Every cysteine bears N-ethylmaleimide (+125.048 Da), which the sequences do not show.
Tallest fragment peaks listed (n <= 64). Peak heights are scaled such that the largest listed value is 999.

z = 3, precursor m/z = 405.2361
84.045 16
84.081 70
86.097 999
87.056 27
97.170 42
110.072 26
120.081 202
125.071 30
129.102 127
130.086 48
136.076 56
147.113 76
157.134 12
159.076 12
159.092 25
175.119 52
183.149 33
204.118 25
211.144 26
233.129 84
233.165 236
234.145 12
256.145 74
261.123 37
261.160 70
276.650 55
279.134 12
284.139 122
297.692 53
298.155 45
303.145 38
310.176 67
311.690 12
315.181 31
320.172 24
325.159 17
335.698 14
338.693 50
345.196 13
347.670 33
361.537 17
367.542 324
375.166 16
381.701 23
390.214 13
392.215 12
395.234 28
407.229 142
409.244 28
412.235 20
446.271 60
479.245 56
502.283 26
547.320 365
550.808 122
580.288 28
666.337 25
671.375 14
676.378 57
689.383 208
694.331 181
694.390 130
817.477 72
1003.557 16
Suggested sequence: IPWKPISASSK (confidence 99%)
Modified residues: none
Calculated monoisotopic mass: 1212.6867 Da
Error: -0.2 ppm
Cleavages seen: 9 of 10
Protein: Eukaryotic translation initiation factor 2-alpha kinase (PEK, Q9NIV1)
Protein positions: 408-418
Order not fixed by the main ion series: A8-S9
Annotation: 147.113: y1, 234.145: y2, 392.215: y4, 479.245: y5, 689.383: y7, 345.196: y7^2, 817.477: y8, 409.244: y8^2, 1003.557: y9, 502.283: y9^2, 550.808: y10^2, 367.542: y10^3, 211.144: b2, 311.690: b5^2, 129.102: y1-18, 130.086: y1-17, 671.375: y7-18, 183.149: a2, 412.235: internal PWK, 84.081: immonium K-17, 86.097: immonium L/I, 159.092: immonium W

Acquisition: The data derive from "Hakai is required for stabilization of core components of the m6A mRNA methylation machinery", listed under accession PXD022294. The biological source of the sample is Drosophila melanogaster. The sample: strain: S2R+; material: cells; genotype: control knockdown (lacZ dsRNA). The protein sample was treated with trypsin for digestion. Spectra were acquired by HCD fragmentation; the instrument was Q Exactive Plus.